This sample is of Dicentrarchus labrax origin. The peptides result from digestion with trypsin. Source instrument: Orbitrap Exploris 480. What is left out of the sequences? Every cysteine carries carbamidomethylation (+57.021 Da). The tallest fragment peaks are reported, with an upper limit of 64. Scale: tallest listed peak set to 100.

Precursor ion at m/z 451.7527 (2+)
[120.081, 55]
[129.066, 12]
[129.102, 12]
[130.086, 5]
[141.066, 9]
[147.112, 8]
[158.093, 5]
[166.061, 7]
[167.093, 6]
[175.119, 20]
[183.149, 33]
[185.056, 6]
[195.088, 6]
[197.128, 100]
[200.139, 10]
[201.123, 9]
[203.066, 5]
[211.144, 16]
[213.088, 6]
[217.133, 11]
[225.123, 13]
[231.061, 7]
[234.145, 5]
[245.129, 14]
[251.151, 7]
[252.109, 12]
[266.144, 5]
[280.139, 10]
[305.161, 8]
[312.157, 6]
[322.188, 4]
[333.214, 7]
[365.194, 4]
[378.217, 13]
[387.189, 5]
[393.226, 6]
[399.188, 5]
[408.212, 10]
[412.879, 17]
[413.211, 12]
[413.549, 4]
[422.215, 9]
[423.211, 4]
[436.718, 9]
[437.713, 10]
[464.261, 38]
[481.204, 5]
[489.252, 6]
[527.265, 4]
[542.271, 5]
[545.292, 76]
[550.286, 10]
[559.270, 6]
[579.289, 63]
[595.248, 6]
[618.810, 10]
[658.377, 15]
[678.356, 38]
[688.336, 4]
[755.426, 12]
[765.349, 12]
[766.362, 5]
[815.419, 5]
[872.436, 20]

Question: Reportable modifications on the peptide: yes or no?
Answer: The answer is no.

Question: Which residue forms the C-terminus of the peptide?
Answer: Lysine [K].

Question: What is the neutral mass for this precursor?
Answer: Neutral mass: 901.491 Da; formula: (m/z − 1.00728) × 2.

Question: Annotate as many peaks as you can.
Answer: 147.112 = y1, 234.145 = y2, 333.214 = y3, 545.292 = y5, 658.377 = y6, 755.426 = y7, 378.217 = y7^2, 245.129 = b2, 129.102 = y1-H2O, 130.086 = y1-NH3, 217.133 = a2, 312.157 = int. PDV, 399.188 = int. PDVS, 120.081 = Imm-F

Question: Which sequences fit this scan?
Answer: FPIPDVSK
ID confidence: confident
Not ruled out: nothing close

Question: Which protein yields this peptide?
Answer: Complement C4B (Chido/Rodgers blood group) (LOC127366977, A0A8C4ES51), residues 194 to 201.

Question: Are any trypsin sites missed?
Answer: Zero missed sites.